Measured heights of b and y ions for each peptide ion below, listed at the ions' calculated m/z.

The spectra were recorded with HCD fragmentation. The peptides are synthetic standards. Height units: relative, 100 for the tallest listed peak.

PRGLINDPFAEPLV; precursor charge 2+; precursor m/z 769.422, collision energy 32
118.086 1 y1
231.170 22 y2
254.161 3 b2
328.223 87 y3
383.714 6 b7 2+
424.267 3 b4
432.240 13 b8 2+
457.266 5 y4
505.775 12 b9 2+
537.351 6 b5
541.293 14 b10 2+
605.814 13 b11 2+
651.394 8 b6
654.341 16 b12 2+
710.883 1 b13 2+
766.421 77 b7
772.424 2 y7
863.473 5 b8
1010.542 20 b9
1081.579 21 b10
1210.621 100 b11
1420.758 1 b13

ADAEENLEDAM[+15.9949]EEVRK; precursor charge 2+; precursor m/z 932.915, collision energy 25
147.113 5 y1
187.071 3 b2
258.108 11 b3
303.214 18 y2
387.151 13 b4
402.282 14 y3
516.194 14 b5
531.325 11 y4
561.758 1 y9 2+
618.300 1 y10 2+
630.237 13 b6
660.367 10 y5
675.322 19 y11 2+
739.843 26 y12 2+
743.321 22 b7
804.365 17 y13 2+
807.403 11 y6
839.883 100 y14 2+
859.862 9 b15 2+
872.363 12 b8
878.440 49 y7
897.397 8 y15 2+
987.390 24 b9
993.467 38 y8
1058.427 2 b10
1122.510 46 y9
1205.463 3 b11
1235.594 20 y10
1334.505 3 b12
1349.637 22 y11
1463.548 3 b13
1478.679 11 y12
1562.616 3 b14
1607.722 1 y13
1718.717 3 b15

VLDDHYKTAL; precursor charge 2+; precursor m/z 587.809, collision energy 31
132.102 80 y1
203.139 55 y2
213.160 81 b2
328.187 54 b3
432.282 47 y4
481.733 85 y8 2+
538.275 98 y9 2+
580.273 57 b5
962.458 100 y8

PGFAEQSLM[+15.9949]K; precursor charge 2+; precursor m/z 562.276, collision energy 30
147.113 34 y1
155.081 100 b2
294.148 37 y2
302.150 60 b3
373.187 29 b4
407.232 10 y3
485.239 10 y8 2+
494.264 25 y4
502.230 19 b5
622.323 24 y5
630.288 13 b6
717.320 10 b7
751.365 41 y6
822.403 57 y7
830.404 8 b8
969.471 37 y8
977.440 4 b9
1026.492 67 y9

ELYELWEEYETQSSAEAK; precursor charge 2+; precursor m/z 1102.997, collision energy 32
147.113 15 y1
218.150 25 y2
243.134 63 b2
347.193 12 y3
406.197 76 b3
418.230 21 y4
505.262 26 y5
535.240 60 b4
592.294 59 y6
648.324 20 b5
720.352 24 y7
821.400 58 y8
834.403 16 b6
950.443 46 y9
963.446 12 b7
1038.476 2 y17 2+
1092.488 7 b8
1113.506 70 y10
1242.548 67 y11
1255.552 3 b9
1371.591 100 y12
1557.670 97 y13
1670.754 27 y14
1799.797 10 y15

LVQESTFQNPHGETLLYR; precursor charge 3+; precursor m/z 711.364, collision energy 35
175.119 91 y1
213.160 62 b2
338.182 24 y2
341.218 24 b3
451.266 20 y3
494.764 51 y8 2+
543.291 26 y9 2+
564.350 10 y4
600.312 20 y10 2+
664.341 21 y11 2+
665.398 48 y5
737.875 19 y12 2+
788.399 20 y13 2+
794.441 18 y6
831.915 26 y14 2+
851.462 68 y7
933.468 15 b8
988.521 29 y8
1085.574 100 y9
1199.617 25 y10
1327.675 20 y11